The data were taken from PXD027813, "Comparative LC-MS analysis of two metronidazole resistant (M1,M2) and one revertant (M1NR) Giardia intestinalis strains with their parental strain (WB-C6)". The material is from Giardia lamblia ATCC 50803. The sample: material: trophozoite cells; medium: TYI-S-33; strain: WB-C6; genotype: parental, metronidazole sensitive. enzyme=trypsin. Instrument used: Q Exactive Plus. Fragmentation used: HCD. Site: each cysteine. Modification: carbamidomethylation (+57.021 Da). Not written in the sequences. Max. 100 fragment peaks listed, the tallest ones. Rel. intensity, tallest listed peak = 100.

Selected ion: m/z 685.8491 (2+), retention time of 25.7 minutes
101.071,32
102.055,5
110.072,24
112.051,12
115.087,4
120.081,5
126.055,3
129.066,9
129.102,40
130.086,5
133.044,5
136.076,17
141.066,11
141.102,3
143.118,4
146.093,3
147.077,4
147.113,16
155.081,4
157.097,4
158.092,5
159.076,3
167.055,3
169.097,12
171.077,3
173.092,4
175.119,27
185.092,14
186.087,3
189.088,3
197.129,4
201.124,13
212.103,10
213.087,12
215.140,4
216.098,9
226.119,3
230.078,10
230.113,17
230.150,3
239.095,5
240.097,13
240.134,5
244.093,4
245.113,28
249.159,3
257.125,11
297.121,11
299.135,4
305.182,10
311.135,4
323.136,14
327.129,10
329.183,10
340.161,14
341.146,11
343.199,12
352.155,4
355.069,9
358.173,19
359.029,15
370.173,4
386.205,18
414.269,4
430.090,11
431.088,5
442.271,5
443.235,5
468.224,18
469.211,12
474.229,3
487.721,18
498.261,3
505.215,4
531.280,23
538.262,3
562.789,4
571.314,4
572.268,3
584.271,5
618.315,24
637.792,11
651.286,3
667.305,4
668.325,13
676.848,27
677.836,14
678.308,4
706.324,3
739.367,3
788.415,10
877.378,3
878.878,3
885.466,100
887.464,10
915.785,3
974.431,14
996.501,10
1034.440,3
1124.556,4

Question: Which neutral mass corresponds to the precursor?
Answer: First m/z − 1.00728, then × 2: 1369.684 Da.

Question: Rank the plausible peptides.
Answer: QTQQPGISPESAK 99%

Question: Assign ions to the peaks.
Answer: 147.113 = y1; 305.182 = y3; 531.280 = y5; 618.315 = y6; 788.415 = y8; 885.466 = y9; 443.235 = y9(2+); 230.113 = b2; 358.173 = b3; 129.102 = y1-18; 130.086 = y1-17; 201.124 = y2-17; 996.501 = y10-17; 498.261 = y10-18(2+); 1124.556 = y11-17; 562.789 = y11-17(2+); 212.103 = b2-18; 213.087 = b2-17; 340.161 = b3-18; 341.146 = b3-17; 468.224 = b4-18; 469.211 = b4-17; 101.071 = a1; 676.848 = precursor-18(2+); 141.066 = internal SA-18; 155.081 = internal PG; 157.097 = internal SP-28; 159.076 = internal SA; 185.092 = internal SP; 226.119 = internal QP; 257.125 = internal QQ; 102.055 = Imm-E